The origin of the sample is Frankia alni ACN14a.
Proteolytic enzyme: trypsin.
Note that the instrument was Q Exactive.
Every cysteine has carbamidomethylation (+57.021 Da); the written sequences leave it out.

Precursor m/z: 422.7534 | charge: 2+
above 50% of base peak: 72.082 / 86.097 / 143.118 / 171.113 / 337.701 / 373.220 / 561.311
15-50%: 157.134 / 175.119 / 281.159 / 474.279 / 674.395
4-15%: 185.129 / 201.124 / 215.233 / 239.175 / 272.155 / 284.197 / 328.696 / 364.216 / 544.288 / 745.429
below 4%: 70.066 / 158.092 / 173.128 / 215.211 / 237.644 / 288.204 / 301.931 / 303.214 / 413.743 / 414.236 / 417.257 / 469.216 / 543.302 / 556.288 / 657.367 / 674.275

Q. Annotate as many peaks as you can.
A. Imm-V at 72.08, Imm-L/I at 86.10, a2 at 143.12, internal AL-CO at 157.13, y1-NH3 at 158.09, b2 at 171.11, internal LS-CO at 173.13, y1 at 175.12, internal AL at 185.13, internal LS at 201.12, y4++ at 237.64, y5-H2O++ at 272.16, y5++ at 281.16, b3 at 284.20, y2 at 303.21, y6-H2O++ at 328.70, y6++ at 337.70, y7-H2O++ at 364.22, y7++ at 373.22, precursor-NH3++ at 414.24, y3 at 417.26, y4 at 474.28, y5-H2O at 543.30, y5-NH3 at 544.29, y5 at 561.31, y6-NH3 at 657.37, y6 at 674.40, y7 at 745.43

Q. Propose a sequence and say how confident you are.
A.
1. VALSGNKR (0.99)